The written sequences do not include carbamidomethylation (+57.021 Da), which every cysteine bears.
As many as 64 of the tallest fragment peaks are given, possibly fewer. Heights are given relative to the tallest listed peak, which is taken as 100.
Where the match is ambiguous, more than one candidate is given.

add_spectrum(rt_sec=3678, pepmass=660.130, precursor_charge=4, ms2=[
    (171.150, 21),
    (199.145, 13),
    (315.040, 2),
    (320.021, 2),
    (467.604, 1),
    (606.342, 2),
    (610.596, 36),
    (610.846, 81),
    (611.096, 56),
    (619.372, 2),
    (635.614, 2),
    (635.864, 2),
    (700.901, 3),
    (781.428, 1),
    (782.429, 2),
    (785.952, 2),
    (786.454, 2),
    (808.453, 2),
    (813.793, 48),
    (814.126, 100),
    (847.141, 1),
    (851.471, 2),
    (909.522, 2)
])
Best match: VVPGNRVTIMGIYSIKKFGLTTSR [0.90]
Modifications: none; Elemental formula: C119H201N33O32S; Monoisotopic mass: 2636.4836 Da; Matched intensity: 82%; Bonds covered: 7 of 23; Organism: Homo sapiens
Peak annotations:
ion	m/z
y7	781.428
y8	909.522
y11(2+)	619.372
y12(3+)	467.604
y14(2+)	785.952
y15(2+)	851.471
y22(3+)	813.793
y22(4+)	610.596
b2	199.145
b13(2+)	700.901
b6-NH3	606.342
b12-NH3(2+)	610.846
a2	171.150
y14(2+) M+1	786.454
y22(3+) M+1	814.126

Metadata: Taxonomy: Homo sapiens. The peptides come from proteins digested with trypsin. Method used for fragmentation: HCD.